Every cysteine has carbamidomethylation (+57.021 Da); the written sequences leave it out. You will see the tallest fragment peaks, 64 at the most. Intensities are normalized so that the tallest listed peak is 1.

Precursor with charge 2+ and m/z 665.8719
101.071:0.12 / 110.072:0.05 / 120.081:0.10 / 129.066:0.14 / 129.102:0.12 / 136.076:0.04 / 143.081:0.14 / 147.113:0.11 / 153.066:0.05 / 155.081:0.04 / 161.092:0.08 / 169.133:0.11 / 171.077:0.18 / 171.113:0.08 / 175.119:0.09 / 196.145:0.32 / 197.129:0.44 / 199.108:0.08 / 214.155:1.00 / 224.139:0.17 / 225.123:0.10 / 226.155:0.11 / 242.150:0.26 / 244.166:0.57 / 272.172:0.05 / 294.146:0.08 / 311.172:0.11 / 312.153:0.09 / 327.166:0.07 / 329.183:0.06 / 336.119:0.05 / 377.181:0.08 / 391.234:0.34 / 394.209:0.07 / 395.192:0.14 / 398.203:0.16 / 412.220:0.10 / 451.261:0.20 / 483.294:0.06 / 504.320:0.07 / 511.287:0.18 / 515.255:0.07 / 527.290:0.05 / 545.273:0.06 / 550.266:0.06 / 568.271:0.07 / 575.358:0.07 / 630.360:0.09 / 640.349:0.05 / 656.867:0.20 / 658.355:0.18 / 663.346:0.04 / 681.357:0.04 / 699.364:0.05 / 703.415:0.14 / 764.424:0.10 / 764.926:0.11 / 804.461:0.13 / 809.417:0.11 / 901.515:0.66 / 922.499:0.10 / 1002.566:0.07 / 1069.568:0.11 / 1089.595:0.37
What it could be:
  QISTPTGAAIFPK | 99%
Molecular formula: C61H99N15O18 | Intensity explained: 69% | Protein match: Epoxide hydrolase (FRAAL3740, Q0RJC9) | Residues: 325-337 | Organism: Frankia alni | Residues whose order the peaks leave open: Q1-I2, G7-A8
Annotated peaks: 101.071 -> a1, 120.081 -> immonium F, 129.066 -> internal GA, 129.102 -> y1-H2O, 143.081 -> internal AA, 147.113 -> y1, 171.113 -> internal TP-CO, 199.108 -> internal TP, 214.155 -> a2, 224.139 -> b2-H2O, 225.123 -> b2-NH3, 226.155 -> y2-H2O, 242.150 -> b2, 244.166 -> y2, 311.172 -> b3-H2O, 312.153 -> b3-NH3, 327.166 -> internal PTGA, 329.183 -> b3, 391.234 -> y3, 398.203 -> internal PTGAA, 412.220 -> b4-H2O, 451.261 -> y9 2+, 504.320 -> y4, 511.287 -> internal PTGAAI, 575.358 -> y5, 656.867 -> prec-H2O 2+, 703.415 -> y7, 804.461 -> y8, 809.417 -> b9-H2O, 901.515 -> y9, 922.499 -> b10-H2O, 1002.566 -> y10, 1069.568 -> b11-H2O, 1089.595 -> y11

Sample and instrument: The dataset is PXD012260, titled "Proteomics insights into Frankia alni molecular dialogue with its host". Sampled organism(s): Frankia alni ACN14a. Experimental condition: strain: ACN14a. Proteolysis was carried out with trypsin. The mass spectrometer was Q Exactive.